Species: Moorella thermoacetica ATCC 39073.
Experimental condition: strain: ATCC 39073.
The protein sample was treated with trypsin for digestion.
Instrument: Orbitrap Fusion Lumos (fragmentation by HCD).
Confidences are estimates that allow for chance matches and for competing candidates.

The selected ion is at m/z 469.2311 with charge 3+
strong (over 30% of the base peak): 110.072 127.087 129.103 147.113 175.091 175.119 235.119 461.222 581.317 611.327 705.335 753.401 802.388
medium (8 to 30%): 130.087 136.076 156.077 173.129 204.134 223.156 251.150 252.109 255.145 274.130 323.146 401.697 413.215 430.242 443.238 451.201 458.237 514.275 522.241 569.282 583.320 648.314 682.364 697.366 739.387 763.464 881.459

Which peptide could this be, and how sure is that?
{"AMAGGHQAAPAGNPR": "99%"}

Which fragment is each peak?
110.072: H immonium, 175.091: a2, 175.119: y1, 252.109: int. GGH, 255.145: y2-NH3, 323.146: int. GHQ, 443.238: y4, 514.275: y5, 611.327: y6, 682.364: y7, 753.401: y8, 881.459: y9
Probably mixed in: HPGSMPGTR [z=2] - 235.119: b2, 430.242: y4, 648.314: y6, 705.335: y7, 802.388: y8